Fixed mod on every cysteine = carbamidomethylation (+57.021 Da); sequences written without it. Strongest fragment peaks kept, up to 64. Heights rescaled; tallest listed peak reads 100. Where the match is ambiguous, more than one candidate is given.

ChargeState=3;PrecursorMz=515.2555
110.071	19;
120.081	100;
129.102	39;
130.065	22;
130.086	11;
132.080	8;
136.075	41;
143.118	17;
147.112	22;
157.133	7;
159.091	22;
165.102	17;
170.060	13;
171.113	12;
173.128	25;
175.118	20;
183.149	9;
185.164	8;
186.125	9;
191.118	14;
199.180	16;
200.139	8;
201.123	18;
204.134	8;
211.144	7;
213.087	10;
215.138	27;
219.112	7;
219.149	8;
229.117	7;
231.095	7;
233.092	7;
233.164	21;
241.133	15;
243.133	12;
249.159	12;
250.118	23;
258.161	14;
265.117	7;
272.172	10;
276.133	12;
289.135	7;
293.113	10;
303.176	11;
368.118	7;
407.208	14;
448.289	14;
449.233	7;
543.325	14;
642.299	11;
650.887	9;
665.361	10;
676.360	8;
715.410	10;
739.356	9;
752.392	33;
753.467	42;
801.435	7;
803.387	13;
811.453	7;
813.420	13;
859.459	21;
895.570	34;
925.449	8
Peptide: LFTEEGKGLFSCR, probability 90%
Mods: only the fixed ones
Elemental formula: C68H106N18O21S
Calculated monoisotopic mass: 1542.7501 Da
Precursor mass error: -3.5 ppm
Matched intensity: 16%
Bonds covered: 3 of 12
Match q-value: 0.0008
Protein match: ATP-dependent 6-phosphofructokinase (100115310, A0A7M7HAR5)
Protein positions: 666-678
Taxon: Nasonia vitripennis
Observed mass: 1542.745 Da
Peak identities:
175.118 y1
739.356 y6
642.299 y11++
233.164 a2
120.081 imm(F)

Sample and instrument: The biological material was derived from Nasonia vitripennis. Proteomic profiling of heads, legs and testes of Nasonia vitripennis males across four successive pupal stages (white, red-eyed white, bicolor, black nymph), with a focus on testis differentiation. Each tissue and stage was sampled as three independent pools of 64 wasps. Digested with trypsin. Spectra were acquired on Q Exactive HF.